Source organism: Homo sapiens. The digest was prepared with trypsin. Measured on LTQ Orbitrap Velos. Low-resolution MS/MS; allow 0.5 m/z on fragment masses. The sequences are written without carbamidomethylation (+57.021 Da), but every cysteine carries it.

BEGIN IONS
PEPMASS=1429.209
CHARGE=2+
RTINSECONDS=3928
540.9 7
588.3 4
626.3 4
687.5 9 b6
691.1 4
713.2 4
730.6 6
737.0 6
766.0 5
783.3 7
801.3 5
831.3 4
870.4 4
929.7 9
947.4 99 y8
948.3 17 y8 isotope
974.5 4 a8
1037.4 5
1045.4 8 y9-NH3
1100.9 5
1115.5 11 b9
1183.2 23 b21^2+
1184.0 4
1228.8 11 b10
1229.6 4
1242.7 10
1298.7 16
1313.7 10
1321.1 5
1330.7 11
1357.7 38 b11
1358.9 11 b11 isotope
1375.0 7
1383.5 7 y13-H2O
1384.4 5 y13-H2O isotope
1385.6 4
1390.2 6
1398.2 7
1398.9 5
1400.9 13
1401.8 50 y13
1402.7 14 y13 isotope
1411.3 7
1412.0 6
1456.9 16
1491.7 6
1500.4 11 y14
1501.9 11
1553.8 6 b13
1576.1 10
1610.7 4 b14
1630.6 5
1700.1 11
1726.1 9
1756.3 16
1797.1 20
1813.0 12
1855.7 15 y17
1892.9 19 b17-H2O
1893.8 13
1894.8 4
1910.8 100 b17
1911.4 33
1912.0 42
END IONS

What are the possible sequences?
ARDDTKEWLIEVPGNADPLEDQFAK, 99%

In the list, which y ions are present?
y8, y13, y14 and y17.